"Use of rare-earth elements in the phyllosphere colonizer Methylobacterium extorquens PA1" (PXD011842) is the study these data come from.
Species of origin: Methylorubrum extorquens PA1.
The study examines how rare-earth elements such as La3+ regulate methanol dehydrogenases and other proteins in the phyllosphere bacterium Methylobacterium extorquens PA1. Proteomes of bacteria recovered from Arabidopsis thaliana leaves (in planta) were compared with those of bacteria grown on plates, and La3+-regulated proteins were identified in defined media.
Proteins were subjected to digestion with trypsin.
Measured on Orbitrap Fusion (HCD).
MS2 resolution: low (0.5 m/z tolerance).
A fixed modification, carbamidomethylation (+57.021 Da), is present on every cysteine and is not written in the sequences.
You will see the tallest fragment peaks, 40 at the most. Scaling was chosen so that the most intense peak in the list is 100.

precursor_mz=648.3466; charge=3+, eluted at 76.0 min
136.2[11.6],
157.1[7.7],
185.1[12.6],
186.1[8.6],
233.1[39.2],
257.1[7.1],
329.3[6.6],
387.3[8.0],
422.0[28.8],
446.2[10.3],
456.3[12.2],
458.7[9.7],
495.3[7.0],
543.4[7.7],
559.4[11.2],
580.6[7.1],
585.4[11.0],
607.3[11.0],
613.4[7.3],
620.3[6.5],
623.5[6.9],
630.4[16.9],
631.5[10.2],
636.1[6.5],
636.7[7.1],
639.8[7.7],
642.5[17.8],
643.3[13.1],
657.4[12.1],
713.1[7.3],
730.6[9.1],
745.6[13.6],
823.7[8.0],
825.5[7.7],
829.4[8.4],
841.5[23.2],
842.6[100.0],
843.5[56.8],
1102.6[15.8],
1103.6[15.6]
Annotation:
Y immonium	136.2
b2	185.1
y4	446.2
b5	456.3
y5	559.4
b6	585.4
y6-NH3	613.4
y6	630.4
parent-H2O³⁺	642.5
b13²⁺	657.4
y7	745.6
y8-NH3	825.5
b9	841.5
y8	842.6
y8+i	843.5
y10	1102.6
Best match: IASALEAGQPYPDALASLR - 0.99
Modified residues: none
Formula: C86H139N23O28
Precursor error: +1.0 ppm
Matched intensity: 57%
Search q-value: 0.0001
Stretches of unproven order: I1-A2, S3-L5, A7-Q9, P10-Y11, A16-R19